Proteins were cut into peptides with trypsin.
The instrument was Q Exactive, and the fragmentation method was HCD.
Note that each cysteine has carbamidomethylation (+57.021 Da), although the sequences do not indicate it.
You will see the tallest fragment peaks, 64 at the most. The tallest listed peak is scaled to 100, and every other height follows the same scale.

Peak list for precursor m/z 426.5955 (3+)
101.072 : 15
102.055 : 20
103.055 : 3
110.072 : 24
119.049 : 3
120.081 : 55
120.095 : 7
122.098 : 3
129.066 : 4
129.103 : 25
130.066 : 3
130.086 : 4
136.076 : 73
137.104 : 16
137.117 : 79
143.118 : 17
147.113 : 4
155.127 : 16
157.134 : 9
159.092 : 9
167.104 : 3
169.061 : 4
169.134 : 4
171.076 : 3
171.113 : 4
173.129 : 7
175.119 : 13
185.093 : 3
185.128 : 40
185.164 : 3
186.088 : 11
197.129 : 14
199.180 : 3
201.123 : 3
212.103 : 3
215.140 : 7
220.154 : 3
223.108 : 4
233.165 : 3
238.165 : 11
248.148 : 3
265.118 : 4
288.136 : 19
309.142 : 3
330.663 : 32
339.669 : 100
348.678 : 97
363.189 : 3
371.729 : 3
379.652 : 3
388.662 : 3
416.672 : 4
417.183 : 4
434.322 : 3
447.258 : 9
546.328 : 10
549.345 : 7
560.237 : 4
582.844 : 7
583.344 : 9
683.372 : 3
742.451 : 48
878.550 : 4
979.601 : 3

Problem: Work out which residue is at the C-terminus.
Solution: Arginine, written R.

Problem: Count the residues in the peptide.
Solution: Its length is 11 residues.

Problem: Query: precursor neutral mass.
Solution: Computed: 1276.765 Da. Method: (m/z − 1.00728) × 3.

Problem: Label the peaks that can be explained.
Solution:
y1 +R(+10.01)	185.13
y3 +VY	447.26
y4 +V	546.33
y6 +PV	742.45
y6 2+	371.73
y7 +K(+8.01)	878.55
y8 +T	979.60
y10 2+ +GQ	582.84
b2 +IG	171.11
a2	143.12
immonium Q	101.07
immonium Y	136.08
y10 2+ isotope	583.34

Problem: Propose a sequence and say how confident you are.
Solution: IGQTK(+8.01)PVVVYR(+10.01) (almost certain, 99%)

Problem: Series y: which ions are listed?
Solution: y1, y3, y4, y6, y7, y8 and y10.

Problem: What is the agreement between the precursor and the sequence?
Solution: The expected m/z is 426.5947, making the error +1.9 ppm.

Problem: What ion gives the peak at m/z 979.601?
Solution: The signal at m/z 979.601 corresponds to y8, namely the last 8 residues (TKPVVVYR), charge 1+.